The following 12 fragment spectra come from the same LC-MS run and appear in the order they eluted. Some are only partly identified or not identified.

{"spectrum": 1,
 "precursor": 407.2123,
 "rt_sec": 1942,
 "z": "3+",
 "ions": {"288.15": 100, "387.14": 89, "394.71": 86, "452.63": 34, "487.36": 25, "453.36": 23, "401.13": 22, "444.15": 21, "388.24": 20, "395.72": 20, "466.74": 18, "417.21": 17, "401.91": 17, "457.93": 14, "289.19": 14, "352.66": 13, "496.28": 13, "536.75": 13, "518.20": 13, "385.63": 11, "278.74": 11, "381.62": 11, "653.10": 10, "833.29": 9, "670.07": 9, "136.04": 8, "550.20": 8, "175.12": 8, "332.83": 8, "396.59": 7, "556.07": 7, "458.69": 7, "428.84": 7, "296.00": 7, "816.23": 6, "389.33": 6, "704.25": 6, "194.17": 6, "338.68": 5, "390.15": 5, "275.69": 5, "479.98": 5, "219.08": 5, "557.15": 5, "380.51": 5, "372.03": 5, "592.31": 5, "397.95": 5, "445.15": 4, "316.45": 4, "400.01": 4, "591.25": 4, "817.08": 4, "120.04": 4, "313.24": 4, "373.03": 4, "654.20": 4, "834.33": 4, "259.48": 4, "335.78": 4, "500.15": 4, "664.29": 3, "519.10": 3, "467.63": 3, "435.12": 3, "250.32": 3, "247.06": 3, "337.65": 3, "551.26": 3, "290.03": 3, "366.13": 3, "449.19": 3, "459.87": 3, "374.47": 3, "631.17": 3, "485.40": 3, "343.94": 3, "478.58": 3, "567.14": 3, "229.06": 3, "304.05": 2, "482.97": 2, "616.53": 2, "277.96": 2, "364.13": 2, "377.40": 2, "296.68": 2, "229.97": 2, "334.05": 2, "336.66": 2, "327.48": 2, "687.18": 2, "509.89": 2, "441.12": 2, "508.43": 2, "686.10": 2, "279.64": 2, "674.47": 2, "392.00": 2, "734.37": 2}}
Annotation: y1 +R at 175.12; y2 +I at 288.15; y3 +V at 387.14; y4 +Y at 550.20; y5 +N at 664.29; y7^2 +H[Carbamidomethyl]D at 487.36; y8^2 +V at 536.75; b2 +FV at 247.06; b3 +H[Carbamidomethyl] at 441.12; b4^2 +D at 278.74; b5 +N at 670.07; b6 +Y at 833.29; b6^2 at 417.21; b7^2 +V at 466.74; b7-H2O^2 at 457.93; precursor-H2O^3 at 401.13; imm(Y) at 136.04; y3+i at 388.24; y4+i at 551.26; b6+i at 834.33
Assignment: FVH[Carbamidomethyl]DNYVIR (weak, 45%); or [Carbamidomethyl]-FVHDNYVIR (very weak, 20%); or FVHD[Carbamidomethyl]NYVIR (very weak, 5%)
Localization is not certain.

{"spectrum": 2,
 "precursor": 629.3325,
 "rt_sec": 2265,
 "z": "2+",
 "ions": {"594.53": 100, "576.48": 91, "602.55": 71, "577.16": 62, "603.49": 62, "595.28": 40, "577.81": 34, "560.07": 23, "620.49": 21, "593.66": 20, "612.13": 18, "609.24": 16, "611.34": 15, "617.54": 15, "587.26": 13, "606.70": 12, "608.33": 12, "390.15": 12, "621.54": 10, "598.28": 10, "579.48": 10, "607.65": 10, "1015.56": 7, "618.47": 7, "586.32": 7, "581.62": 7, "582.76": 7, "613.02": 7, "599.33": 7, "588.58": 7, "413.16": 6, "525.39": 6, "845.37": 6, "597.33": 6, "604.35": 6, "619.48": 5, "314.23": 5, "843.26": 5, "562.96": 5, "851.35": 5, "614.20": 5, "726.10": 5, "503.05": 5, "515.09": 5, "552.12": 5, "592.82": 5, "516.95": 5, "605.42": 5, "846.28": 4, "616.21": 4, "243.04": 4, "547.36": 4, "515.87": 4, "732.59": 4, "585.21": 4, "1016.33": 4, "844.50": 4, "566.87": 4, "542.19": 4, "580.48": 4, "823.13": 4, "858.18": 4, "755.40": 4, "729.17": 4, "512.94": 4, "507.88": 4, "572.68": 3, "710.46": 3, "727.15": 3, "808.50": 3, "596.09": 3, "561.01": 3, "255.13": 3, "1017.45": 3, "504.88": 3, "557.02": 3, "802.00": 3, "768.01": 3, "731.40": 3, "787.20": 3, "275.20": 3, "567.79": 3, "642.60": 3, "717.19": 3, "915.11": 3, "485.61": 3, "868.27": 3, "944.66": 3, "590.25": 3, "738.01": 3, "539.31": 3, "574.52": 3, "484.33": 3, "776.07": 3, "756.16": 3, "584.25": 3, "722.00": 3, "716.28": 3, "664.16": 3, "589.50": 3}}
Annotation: y3 +TNR at 390.15; y6 +DLI at 731.40; y7 +N at 845.37; y9 +AV at 1015.56; b2 +[Carbamidomethyl]-GQ at 243.04; b3 +A at 314.23; b4 +V at 413.16; b7 +NDL at 755.40; y5-H2O at 598.28; precursor-H2O^2 at 620.49
Assignment: [Carbamidomethyl]-GQAVNDLITNR (very weak, 35%)

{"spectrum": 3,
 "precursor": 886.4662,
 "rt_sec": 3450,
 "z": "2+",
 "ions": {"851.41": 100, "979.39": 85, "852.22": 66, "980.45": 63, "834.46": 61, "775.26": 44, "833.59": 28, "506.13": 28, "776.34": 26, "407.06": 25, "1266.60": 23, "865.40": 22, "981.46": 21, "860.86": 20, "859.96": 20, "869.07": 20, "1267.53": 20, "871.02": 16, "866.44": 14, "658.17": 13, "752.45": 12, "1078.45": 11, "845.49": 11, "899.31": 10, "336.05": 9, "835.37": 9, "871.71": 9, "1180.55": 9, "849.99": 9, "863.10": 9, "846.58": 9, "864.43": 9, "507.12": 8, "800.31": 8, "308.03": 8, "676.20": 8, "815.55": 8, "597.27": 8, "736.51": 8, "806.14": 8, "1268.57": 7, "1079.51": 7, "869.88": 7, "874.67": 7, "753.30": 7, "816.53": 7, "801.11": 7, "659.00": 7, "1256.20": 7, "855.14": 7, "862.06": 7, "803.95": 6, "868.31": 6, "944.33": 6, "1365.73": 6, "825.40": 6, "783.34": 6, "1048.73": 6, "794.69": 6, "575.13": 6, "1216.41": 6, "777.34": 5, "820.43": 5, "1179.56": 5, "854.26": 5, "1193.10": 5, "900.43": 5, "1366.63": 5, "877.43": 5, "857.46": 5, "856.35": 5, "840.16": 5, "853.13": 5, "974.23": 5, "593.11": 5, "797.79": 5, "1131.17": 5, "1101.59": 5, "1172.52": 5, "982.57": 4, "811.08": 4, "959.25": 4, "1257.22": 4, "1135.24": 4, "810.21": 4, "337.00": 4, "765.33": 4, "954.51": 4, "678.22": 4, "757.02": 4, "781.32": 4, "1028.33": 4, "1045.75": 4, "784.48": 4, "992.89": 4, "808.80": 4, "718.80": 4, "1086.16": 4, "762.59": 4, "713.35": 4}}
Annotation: y5 at 597.27; y7 +AD at 783.34; y9 +PV at 979.39; y10 +V at 1078.45; y11 +T at 1179.56; y12 +S at 1266.60; y13 +V at 1365.73; y14^2 +A at 718.80; y15^2 +Y at 800.31; b2 +[Carbamidomethyl]-DY at 336.05; b3 +A at 407.06; b4 +V at 506.13; b5 +S at 593.11; y8-H2O at 864.43; y8-NH3 at 865.40; b5-H2O at 575.13; b6-H2O at 676.20; b7-H2O at 775.26; a2 at 308.03; b4+i at 507.12; b7-H2O+i at 776.34; y8-NH3+i at 866.44; y9+i at 980.45; y10+i at 1079.51; y12+i at 1267.53; y13+i at 1366.63
Assignment: [Carbamidomethyl]-DYAVSTVPVADSLHLK (moderate, 75%); or D[Carbamidomethyl]YAVSTVPVADSLHLK (very weak, 15%)
Localization is not certain.

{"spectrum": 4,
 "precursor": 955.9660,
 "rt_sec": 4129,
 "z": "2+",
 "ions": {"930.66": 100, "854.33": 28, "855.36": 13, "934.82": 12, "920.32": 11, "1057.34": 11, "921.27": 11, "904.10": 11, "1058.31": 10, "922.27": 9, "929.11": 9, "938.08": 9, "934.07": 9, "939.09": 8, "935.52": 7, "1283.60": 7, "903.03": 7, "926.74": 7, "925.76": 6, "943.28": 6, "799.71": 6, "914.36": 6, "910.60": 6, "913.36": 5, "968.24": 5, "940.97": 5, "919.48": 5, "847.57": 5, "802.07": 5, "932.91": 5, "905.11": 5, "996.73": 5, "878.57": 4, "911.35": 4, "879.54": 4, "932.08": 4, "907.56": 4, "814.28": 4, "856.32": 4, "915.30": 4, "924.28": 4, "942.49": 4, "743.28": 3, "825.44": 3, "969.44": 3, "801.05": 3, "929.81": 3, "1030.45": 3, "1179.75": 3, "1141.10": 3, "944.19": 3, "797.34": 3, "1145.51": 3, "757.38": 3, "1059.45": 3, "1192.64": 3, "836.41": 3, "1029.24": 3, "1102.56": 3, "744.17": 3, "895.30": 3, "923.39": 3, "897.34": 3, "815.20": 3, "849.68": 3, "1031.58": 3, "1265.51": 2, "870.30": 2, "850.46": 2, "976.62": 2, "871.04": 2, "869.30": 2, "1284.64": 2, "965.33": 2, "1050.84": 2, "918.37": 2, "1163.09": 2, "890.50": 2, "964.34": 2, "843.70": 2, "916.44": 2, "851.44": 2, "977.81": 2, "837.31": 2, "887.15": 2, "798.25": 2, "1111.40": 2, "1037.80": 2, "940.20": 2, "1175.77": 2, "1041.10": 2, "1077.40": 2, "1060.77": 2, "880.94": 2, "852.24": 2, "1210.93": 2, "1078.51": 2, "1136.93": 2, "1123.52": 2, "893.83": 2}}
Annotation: y7 at 757.38; y8 +P at 854.33; b5 at 743.28; b6 +A at 814.28; b7 +E at 943.28; b8 +N at 1057.34; y12-H2O at 1265.51; y8+i at 855.36; b7+i at 944.19
Assignment: [Carbamidomethyl]-IFFYDAENPPGSEVLR (weak, 40%)

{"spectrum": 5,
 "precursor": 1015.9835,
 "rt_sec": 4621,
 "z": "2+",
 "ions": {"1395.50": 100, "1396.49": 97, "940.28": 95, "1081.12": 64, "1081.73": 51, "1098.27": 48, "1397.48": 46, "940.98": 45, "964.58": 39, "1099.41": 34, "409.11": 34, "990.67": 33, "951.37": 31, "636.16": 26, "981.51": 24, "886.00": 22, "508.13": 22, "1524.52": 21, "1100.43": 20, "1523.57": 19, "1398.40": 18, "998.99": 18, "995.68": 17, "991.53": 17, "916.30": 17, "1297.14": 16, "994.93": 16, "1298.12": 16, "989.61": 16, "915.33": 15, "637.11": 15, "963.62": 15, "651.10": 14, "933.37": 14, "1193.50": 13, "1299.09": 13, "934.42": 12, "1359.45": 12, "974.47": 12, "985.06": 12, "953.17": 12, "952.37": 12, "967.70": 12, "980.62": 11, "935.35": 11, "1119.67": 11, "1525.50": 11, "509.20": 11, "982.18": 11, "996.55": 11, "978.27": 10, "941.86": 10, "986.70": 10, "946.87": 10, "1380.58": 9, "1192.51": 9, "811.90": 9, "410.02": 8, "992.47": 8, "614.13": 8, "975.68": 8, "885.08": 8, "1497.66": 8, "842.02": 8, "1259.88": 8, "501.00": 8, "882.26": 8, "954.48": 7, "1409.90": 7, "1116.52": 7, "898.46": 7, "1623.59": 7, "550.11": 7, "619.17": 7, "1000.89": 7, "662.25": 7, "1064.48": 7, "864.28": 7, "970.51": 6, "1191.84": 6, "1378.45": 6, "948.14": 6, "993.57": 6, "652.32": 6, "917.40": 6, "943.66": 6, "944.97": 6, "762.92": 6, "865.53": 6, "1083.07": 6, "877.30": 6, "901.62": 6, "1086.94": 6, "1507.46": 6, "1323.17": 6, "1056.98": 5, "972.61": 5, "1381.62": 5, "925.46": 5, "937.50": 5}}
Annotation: y4 at 550.11; y5 +T at 651.10; y7 +NV at 864.28; y8 +S at 951.37; y9 +F at 1098.27; y12 +PTV at 1395.50; y13 +Q at 1523.57; y14^2 +V at 811.90; b3 +[Carbamidomethyl]-GFF at 409.11; b4 +V at 508.13; b5 +Q at 636.16; b8 +PTV at 933.37; b12 at 1380.58; y12-NH3 at 1378.45; b5-NH3 at 619.17; b8-H2O at 915.33; b8-NH3 at 916.30; b3+i at 410.02; b8-NH3+i at 917.40; y8+i at 952.37; y9+i at 1099.41; b12+i at 1381.62; y12+i at 1396.49; y13+i at 1524.52
Assignment: [Carbamidomethyl]-GFFVQPTVFSNVTDEMR (moderate, 70%)

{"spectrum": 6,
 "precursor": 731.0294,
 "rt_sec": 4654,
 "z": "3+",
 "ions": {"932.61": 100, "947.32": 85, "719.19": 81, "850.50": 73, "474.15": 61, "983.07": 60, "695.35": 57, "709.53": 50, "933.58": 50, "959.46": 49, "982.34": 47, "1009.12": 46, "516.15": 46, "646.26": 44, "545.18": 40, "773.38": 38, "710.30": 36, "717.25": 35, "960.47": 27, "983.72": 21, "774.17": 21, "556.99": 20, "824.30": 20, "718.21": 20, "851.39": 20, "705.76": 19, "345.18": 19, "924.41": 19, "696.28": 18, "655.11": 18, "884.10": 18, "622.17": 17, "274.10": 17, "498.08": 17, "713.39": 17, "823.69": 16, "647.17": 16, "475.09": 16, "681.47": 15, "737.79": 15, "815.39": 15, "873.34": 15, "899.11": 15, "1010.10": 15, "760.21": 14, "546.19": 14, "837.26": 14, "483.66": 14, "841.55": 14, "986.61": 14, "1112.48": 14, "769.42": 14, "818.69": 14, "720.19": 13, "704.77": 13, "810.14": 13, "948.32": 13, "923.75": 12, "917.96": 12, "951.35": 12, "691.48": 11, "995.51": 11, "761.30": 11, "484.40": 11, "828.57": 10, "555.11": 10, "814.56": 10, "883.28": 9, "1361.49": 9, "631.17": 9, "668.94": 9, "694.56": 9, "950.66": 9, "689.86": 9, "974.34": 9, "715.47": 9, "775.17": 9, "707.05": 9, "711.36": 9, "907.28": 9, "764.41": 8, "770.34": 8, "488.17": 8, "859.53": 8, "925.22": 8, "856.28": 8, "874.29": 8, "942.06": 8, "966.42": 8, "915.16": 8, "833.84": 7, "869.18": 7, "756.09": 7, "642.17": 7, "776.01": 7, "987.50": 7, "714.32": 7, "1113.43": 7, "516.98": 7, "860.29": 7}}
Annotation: y2 +VR at 274.10; y3 +A at 345.18; y4 +E at 474.15; y5 +A at 545.18; y6 +T at 646.26; y7 +A at 717.25; y9 +EL at 959.46; y15^2 at 837.26; y19^2 at 995.51; b7 at 631.17; b8 +E at 760.21; b9 +L at 873.34; b10 +T at 974.34; b10^2 at 488.17; b13 +EEE at 1361.49; b13^2 at 681.47; b14^2 +L at 737.79; b15^2 +A at 773.38; b16^2 +T at 824.30; b17^2 +A at 859.53; b18^2 +E at 923.75; b20^2 +AV at 1009.12; b9-NH3 at 856.28; b15-H2O^2 at 764.41; b17-H2O^2 at 850.50; y4+i at 475.09; y5+i at 546.19; y6+i at 647.17; y7+i at 718.21; b9+i at 874.29; y9+i at 960.47
Assignment: [Carbamidomethyl]-GSASSALELTEEELATAEAVR (moderate, 65%)

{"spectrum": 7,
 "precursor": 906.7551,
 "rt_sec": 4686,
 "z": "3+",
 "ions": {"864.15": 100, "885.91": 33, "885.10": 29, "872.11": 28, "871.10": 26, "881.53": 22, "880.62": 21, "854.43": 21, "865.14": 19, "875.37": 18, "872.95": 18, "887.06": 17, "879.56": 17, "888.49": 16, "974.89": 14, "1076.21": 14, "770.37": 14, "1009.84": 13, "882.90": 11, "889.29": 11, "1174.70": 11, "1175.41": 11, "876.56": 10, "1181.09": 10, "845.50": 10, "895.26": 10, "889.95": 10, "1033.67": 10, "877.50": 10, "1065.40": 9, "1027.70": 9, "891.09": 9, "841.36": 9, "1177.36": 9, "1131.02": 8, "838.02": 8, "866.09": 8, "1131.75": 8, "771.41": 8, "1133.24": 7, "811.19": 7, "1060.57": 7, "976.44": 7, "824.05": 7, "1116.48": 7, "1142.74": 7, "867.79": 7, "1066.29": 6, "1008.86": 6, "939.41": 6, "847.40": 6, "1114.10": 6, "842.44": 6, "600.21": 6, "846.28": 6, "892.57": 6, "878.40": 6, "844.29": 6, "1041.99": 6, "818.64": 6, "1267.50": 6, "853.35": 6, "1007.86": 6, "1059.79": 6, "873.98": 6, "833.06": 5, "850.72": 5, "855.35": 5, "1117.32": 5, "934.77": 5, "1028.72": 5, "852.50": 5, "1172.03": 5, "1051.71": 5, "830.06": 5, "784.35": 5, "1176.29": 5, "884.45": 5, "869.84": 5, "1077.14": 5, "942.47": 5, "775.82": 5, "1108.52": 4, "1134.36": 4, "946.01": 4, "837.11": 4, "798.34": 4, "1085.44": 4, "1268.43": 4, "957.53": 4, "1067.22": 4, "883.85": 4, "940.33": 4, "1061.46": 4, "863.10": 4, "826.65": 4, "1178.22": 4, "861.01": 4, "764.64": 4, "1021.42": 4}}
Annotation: y7 at 770.37; y8 +A at 841.36; y9 +E[Carbamidomethyl] at 1027.70; y18^2 at 1065.40; y19^2 +M at 1131.02; y20^2 +S at 1174.70; y21^3 +W at 845.50; b16^2 at 974.89; b20^2 at 1181.09; y7+i at 771.41; y8+i at 842.44; y9+i at 1028.72
Assignment: SPWSMDENLMHISYE[Carbamidomethyl]AGILENPK (weak, 40%); or SPWSMDENLMH[Carbamidomethyl]ISYEAGILENPK (very weak, 25%)
Localization is not certain.

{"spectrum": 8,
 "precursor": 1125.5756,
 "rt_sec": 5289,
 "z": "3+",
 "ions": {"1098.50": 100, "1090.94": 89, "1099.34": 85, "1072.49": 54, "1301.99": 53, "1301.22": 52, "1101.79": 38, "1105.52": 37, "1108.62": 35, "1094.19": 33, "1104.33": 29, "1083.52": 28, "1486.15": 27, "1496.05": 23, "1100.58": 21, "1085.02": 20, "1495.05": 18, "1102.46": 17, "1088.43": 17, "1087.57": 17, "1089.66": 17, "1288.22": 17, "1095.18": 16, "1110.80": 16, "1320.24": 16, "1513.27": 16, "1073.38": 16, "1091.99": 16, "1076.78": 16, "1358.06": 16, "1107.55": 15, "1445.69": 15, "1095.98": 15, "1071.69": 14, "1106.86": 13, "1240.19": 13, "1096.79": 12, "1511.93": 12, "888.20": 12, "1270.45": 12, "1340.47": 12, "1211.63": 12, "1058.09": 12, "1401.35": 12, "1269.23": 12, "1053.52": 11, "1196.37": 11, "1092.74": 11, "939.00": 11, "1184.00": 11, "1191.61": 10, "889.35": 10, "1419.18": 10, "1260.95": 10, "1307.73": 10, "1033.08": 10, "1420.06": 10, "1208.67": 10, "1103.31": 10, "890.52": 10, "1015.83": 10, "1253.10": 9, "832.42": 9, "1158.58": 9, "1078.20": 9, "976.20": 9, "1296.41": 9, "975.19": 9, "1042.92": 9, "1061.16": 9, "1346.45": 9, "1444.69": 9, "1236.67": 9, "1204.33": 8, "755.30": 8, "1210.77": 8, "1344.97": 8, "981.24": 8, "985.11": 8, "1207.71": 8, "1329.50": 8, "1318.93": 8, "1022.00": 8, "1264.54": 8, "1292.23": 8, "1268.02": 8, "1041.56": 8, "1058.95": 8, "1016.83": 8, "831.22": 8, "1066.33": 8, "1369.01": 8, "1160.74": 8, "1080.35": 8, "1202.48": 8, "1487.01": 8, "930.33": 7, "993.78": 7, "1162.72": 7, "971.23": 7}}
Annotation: y7 at 832.42; y22^2 at 1253.10; y23^2 +P at 1301.99; y27^2 at 1496.05
Assignment: LTGLTSSIPDM[Oxidation]ILGHLFSQEELSGN[Deamidated]SELIQK (very weak, 30%); or LTGLTSSIPDM[Oxidation]ILGHLFSQEELSGNSELIQK selected as M+1 (very weak, 10%); or LTGLTSSIPDM[Oxidation]ILGHLFSQEELSGNSELIQ[Deamidated]K (very weak, 5%)

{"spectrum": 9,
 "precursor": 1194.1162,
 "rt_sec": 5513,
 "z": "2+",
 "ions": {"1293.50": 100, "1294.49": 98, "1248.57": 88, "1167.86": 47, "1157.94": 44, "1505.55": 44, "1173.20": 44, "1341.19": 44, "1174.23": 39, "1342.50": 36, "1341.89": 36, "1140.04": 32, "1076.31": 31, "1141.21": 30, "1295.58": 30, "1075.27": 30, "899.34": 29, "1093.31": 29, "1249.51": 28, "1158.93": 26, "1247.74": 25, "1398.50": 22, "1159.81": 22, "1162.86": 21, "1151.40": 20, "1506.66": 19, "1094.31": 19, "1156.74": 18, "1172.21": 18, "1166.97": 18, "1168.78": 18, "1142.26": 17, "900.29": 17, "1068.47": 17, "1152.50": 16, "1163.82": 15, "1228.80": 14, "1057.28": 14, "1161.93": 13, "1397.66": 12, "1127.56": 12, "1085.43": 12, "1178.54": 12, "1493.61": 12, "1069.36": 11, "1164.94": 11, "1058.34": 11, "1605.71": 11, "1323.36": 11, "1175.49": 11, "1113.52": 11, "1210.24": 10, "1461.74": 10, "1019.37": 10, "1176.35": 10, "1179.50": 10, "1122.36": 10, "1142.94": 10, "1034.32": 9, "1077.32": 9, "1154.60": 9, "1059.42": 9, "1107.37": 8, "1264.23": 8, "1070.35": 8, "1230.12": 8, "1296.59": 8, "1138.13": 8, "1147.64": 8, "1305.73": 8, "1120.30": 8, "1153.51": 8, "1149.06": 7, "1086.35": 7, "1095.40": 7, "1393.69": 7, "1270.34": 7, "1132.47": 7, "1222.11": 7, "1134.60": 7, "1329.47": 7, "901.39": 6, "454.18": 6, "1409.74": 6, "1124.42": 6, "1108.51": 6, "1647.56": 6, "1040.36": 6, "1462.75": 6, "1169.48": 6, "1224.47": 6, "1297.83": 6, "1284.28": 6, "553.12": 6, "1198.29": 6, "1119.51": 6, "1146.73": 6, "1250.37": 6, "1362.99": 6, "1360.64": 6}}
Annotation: none
Assignment: not identified

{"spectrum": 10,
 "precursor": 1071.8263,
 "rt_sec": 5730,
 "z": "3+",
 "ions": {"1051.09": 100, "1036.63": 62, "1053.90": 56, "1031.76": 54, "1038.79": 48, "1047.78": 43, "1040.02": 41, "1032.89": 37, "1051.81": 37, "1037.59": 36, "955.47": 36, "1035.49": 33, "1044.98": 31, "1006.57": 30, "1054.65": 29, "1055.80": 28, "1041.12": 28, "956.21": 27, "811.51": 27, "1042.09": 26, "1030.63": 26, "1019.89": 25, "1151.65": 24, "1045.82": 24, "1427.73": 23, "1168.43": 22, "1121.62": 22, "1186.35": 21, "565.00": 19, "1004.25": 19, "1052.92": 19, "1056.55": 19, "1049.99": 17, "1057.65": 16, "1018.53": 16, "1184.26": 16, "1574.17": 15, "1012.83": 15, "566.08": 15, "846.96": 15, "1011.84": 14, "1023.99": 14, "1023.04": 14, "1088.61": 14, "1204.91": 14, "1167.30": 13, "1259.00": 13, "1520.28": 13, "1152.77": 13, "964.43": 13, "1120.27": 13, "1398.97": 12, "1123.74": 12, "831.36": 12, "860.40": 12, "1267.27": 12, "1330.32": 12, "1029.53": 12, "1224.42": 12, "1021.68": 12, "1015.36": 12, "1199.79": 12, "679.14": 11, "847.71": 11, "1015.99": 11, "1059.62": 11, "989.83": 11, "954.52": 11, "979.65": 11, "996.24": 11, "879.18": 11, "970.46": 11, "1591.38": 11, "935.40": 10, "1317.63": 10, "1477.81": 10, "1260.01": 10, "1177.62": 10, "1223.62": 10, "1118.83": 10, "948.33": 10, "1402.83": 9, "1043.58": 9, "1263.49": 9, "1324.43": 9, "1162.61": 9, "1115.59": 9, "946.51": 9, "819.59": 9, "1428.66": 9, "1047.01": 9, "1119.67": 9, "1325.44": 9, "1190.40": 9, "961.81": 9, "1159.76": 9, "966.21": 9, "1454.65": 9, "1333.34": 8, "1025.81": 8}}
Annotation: y8 at 1038.79; y9 +I at 1151.65; y14^2 at 846.96; y16^2 +GC[Carbamidomethyl] at 955.47; b11 at 1190.40; b19^2 at 1031.76; y9+i at 1152.77
Assignment: TNGSPC[Carbamidomethyl]DPTFILGC[Carbamidomethyl]APC[Carbamidomethyl]NVIC[Carbamidomethyl]SIIFQDR selected as M+1 (weak, 50%)

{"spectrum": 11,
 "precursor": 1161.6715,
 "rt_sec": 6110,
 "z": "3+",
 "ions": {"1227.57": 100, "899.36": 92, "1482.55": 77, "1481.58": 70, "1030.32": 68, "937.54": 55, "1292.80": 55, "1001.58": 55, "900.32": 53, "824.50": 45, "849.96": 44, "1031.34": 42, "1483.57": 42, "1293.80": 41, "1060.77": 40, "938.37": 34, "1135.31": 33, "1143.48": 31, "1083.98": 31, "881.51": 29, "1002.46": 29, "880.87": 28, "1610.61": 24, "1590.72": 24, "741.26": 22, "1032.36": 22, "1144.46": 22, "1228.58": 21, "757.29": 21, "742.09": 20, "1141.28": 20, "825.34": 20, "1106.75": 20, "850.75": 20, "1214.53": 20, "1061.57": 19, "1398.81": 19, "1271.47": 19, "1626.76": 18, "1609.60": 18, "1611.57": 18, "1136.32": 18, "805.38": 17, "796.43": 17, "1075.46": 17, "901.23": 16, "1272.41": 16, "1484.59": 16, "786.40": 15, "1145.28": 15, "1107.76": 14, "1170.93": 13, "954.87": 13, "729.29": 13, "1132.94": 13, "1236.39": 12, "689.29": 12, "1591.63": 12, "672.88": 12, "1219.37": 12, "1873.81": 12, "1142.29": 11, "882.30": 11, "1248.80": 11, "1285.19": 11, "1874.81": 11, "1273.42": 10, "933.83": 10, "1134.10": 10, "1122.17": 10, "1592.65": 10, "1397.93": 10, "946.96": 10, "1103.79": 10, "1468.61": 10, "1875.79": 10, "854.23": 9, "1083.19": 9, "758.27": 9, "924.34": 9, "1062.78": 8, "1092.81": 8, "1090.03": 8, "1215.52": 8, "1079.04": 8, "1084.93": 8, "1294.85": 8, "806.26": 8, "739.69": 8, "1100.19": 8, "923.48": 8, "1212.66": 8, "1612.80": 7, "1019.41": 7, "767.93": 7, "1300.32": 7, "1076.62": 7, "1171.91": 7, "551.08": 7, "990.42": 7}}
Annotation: none
Assignment: no reliable match

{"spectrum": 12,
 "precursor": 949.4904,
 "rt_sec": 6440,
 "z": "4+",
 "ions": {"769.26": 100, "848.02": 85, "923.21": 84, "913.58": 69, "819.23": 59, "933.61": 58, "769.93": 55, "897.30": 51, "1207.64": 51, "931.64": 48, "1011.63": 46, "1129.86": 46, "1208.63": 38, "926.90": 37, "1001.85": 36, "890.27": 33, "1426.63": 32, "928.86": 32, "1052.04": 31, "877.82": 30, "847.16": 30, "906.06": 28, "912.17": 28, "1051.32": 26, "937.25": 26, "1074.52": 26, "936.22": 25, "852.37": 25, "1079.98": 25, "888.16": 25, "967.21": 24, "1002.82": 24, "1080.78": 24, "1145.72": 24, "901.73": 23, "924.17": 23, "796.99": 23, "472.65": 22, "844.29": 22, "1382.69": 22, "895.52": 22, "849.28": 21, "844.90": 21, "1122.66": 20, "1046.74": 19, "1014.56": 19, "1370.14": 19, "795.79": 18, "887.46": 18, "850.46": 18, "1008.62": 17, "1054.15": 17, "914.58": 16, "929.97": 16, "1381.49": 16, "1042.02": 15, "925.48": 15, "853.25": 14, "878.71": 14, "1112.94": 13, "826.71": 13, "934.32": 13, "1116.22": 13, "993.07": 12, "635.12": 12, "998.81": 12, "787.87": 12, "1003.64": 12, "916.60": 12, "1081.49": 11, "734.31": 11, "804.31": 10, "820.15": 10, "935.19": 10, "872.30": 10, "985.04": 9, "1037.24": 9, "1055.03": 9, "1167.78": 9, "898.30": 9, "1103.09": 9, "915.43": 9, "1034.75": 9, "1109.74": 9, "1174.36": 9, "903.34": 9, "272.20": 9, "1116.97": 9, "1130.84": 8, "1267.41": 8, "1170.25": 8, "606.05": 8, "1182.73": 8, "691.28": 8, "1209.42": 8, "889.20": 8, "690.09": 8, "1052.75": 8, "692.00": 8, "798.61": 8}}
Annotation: y2 +PR at 272.20; y5 +FTD at 635.12; y6 +V at 734.31; y14^2 at 819.23; y16^2 +VG at 897.30; y19^2 +ADL at 1046.74; y20^2 +I at 1103.09; y21^2 +E at 1167.78; b7 at 872.30; b13^2 at 795.79; b14^2 +I at 852.37; b17^2 +ADL at 1001.85; b19^2 +VG at 1079.98; b21^2 +VR at 1207.64; b24^3 +PNI at 913.58; b25^2 +L at 1426.63; b6-H2O or y12^2 at 691.28; b15^2 or y16-H2O^2 at 888.16; b20^2 or y30^3 at 1129.86
Assignment: [Carbamidomethyl]-HTIQGDYIDTMEEIADLVGVRPNILPLVFTDPR (moderate, 65%)

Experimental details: Recorded for this sample: material: liver. Proteins were proteolysed with trypsin. Tandem mass spectra were obtained by CID. Fragments were measured at unit resolution, so match them within 0.5 m/z.